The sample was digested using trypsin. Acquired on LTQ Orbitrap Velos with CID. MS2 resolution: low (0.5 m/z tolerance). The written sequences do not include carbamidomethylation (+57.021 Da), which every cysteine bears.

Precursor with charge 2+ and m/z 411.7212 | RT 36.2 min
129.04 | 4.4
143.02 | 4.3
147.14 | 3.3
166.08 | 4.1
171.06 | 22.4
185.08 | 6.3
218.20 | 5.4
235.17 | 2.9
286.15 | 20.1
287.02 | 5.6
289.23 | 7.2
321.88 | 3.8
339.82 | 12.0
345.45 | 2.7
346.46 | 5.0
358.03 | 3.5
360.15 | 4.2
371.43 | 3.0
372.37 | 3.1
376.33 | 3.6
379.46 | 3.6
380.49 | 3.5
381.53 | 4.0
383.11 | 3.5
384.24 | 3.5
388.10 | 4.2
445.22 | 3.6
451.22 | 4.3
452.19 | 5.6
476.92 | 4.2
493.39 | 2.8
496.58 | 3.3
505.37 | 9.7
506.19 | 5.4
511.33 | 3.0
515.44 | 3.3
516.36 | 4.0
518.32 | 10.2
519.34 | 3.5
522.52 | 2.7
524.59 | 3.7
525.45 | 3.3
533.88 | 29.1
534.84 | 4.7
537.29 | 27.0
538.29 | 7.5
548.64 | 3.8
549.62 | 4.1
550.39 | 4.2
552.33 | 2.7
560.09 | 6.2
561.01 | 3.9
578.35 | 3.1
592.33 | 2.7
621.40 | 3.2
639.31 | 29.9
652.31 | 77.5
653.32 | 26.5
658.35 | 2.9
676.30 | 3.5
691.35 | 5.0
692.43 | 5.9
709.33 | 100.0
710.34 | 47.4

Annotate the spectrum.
{"a2": 143.02, "y1": 147.14, "b2": 171.06, "y2": 218.20, "b3": 286.15, "y3": 289.23, "y5": 537.29, "y5 13C": 538.29, "y6": 652.31, "y6 13C": 653.32, "b7-H2O": 658.35, "b7": 676.30, "y7-H2O": 691.35, "y7": 709.33, "y7 13C": 710.34}

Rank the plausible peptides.
LGDFTAAK
Certainty: very high, 98%